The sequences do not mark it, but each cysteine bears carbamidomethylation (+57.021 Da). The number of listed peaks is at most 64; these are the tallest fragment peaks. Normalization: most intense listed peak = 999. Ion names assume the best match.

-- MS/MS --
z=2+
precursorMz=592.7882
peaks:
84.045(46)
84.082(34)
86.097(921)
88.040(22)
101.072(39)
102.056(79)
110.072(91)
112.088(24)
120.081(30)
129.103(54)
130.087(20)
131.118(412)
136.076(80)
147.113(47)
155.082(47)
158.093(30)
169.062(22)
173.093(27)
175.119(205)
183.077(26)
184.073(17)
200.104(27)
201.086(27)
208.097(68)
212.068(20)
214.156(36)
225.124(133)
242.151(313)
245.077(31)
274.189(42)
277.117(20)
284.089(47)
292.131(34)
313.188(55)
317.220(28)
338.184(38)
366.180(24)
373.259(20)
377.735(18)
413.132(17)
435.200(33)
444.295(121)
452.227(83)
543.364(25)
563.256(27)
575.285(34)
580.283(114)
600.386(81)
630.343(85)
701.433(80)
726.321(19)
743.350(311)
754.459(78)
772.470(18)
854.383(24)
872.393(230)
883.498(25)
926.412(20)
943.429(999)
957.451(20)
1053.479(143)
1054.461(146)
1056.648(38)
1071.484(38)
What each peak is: [(175.119, "y1 +R"), (338.184, "y2 +Y"), (452.227, "y3 +N"), (580.283, "y4 +Q"), (743.350, "y5 +Y"), (872.393, "y6 +E"), (943.429, "y7 +A"), (1071.484, "y8 +Q"), (242.151, "b2 +LQ"), (313.188, "b3 +A"), (158.093, "y1-NH3"), (435.200, "y3-NH3"), (563.256, "y4-NH3"), (726.321, "y5-NH3"), (854.383, "y6-H2O"), (926.412, "y7-NH3"), (1053.479, "y8-H2O"), (1054.461, "y8-NH3"), (225.124, "b2-NH3"), (214.156, "a2"), (173.093, "internal AE-CO"), (183.077, "internal AE-H2O"), (200.104, "internal QA"), (201.086, "internal AE"), (292.131, "internal YQ"), (84.045, "imm. E-H2O"), (86.097, "imm. L/I"), (101.072, "imm. Q"), (102.056, "imm. E"), (112.088, "imm. R-NH3"), (136.076, "imm. Y")]
Assignment: LQAEYQNYR (confidence 0.99)
Mods: none | Formula: C52H77N15O17 | Monoisotopic mass: 1183.5622 Da | Precursor mass error: -0.3 ppm | Share of listed intensity explained: 71% | Bonds covered: 8 of 8 | Protein: Protein GrpE (grpE, A0ABY3Z3N7) | Taxon: Streptomyces rimosus | Neutral mass: 1183.562 Da | Order not shown by the fragments: none

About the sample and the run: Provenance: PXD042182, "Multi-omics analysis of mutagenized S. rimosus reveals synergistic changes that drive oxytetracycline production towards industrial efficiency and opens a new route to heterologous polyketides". The sample was obtained from Streptomyces rimosus subsp. rimosus. Sample conditions: material: cells. Digestion enzyme: trypsin. Instrument used: Q Exactive HF. Multiply charged fragments may be listed at their singly charged m/z, since the data were charge-deconvoluted.